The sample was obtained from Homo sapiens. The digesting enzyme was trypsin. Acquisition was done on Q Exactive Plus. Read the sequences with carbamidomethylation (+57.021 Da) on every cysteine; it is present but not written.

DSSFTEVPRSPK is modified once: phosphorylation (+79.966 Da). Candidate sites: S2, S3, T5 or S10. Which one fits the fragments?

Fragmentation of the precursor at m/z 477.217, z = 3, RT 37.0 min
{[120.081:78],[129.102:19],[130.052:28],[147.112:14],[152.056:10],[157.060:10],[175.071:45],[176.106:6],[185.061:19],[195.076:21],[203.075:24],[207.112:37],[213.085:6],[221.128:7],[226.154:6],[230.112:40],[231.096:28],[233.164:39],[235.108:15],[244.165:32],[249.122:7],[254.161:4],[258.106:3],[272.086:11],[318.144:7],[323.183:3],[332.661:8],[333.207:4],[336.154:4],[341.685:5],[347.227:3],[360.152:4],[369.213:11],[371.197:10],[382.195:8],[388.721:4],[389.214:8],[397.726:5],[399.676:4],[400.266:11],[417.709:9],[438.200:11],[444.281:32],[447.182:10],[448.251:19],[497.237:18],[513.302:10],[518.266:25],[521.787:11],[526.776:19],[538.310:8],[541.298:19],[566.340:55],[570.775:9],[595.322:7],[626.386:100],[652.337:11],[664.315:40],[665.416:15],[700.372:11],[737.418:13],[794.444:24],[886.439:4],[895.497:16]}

The site is S10, and the peptide is written DSSFTEVPRS[Phospho]PK. Judged by y5++ at 332.661, y6++ at 382.195 and y5 at 664.315, the fit is to S10 and not to T5. y8++ at 497.237, y9++ at 570.775 and y5 at 664.315 can be explained by S10 but not by S3. The fragment evidence, y8++ at 497.237, y9++ at 570.775 and y5 at 664.315, agrees with S10 but not with S2.

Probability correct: 99%
Peak labels:
120.08  imm. F
566.34  y5-H3PO4
175.07  a2
664.32  y5
244.17  y2
794.44  y7-H3PO4
129.10  y1-H2O
448.25  y8-H3PO4++
497.24  y8++
895.50  y8-H3PO4
147.11  y1
521.79  y9-H3PO4++
272.09  b3-H2O
438.20  y7-NH3++
570.78  y9++
382.20  y6++
332.66  y5++
318.14  int(SFT-H2O)
226.15  y2-H2O
397.73  y7-H3PO4++
333.21  y6-H3PO4++
336.15  int(SFT)